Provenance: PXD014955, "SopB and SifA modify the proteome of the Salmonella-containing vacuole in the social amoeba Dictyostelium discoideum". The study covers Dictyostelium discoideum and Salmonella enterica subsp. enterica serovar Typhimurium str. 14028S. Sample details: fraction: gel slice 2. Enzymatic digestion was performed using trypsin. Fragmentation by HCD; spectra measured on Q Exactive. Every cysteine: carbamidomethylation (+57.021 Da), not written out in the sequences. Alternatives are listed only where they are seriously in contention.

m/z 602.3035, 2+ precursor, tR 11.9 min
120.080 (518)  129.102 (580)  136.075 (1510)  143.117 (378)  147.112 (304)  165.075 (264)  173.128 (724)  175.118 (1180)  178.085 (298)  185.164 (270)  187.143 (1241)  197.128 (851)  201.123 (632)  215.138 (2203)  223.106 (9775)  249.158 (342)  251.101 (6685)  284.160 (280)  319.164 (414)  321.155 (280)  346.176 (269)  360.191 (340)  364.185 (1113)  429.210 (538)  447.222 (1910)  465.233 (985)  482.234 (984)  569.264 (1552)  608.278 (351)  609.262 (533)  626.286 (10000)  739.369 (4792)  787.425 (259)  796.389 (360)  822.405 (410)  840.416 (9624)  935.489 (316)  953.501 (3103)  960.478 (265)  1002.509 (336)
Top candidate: SYITLGSGSYR
Probability: 0.99
PTMs: none
Mass error: -0.6 ppm
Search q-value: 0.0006
From protein: Multifunctional protein pyr1-3 (pyr1-3, P20054)
Location: 948-958
Labelled peaks: immonium Y at 136.075; y1 at 175.118; int IT-CO at 187.143; int IT-H2O at 197.128; int IT at 215.138; a2 at 223.106; b2 at 251.101; y2-NH3 at 321.155; b3-H2O at 346.176; b3 at 364.185; b4-H2O at 447.222; b4 at 465.233; y4 at 482.234; y5 at 569.264; y6-H2O at 608.278; y6-NH3 at 609.262; y6 at 626.286; y7 at 739.369; y8-H2O at 822.405; y8 at 840.416; y9-H2O at 935.489; y9 at 953.501